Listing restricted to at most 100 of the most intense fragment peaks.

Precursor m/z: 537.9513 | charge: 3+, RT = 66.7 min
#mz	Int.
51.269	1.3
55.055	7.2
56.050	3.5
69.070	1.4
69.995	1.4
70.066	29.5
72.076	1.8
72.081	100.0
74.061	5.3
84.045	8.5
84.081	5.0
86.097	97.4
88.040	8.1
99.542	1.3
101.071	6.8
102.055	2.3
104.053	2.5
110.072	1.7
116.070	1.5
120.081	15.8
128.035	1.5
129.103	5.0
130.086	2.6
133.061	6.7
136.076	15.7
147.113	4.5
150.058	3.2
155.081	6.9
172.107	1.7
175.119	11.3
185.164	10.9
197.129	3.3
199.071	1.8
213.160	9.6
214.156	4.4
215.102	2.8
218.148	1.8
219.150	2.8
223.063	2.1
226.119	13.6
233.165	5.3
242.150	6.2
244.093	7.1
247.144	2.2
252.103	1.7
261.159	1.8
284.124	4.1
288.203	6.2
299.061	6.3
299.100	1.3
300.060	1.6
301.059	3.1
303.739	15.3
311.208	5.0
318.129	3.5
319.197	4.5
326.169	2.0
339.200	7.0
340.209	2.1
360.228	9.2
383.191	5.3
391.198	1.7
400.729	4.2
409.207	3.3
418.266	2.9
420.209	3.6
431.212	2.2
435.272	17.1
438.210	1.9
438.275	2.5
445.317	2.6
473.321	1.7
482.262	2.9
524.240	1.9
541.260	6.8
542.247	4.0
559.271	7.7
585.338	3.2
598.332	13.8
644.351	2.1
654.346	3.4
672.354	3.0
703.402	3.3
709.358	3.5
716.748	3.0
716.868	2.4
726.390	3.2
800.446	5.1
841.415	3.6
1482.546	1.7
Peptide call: QLTTDLVDQYFIR (confidence 99%)
Modified residues: none | Formula: C73H114N18O23 | Explained intensity: 63% | Backbone bonds with an ion: 9 of 12 | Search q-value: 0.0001 | Observed mass: 1610.832 Da
Fragment matches: 72.081 (immonium V); 74.061 (immonium T); 84.045 (immonium Q-NH3); 86.097 (immonium L/I); 88.040 (immonium D); 101.071 (a1); 120.081 (immonium F); 136.076 (immonium Y); 175.119 (y1); 185.164 (LV-CO internal); 213.160 (LV internal); 214.156 (a2); 215.102 (VD internal); 233.165 (FI-CO internal); 242.150 (b2); 244.093 (DQ internal); 261.159 (FI internal); 288.203 (y2); 318.129 (TTD internal); 326.169 (b3-NH3); 431.212 (LTTD internal); 435.272 (y3); 541.260 (b5-H2O); 542.247 (b5-NH3); 559.271 (b5); 598.332 (y4); 654.346 (b6-H2O); 672.354 (b6); 709.358 (y5-NH3); 726.390 (y5); 841.415 (y6)

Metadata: Organism of origin: Fructobacillus tropaeoli. Sample conditions: strain: CRL 2034; material: cell-free extract; medium: MRSf; time: 24 h growth; extract: size-exclusion chromatography selenium peak fraction, trypsin digest. Peptides were generated by digestion with trypsin. These are HCD spectra acquired on Q Exactive HF.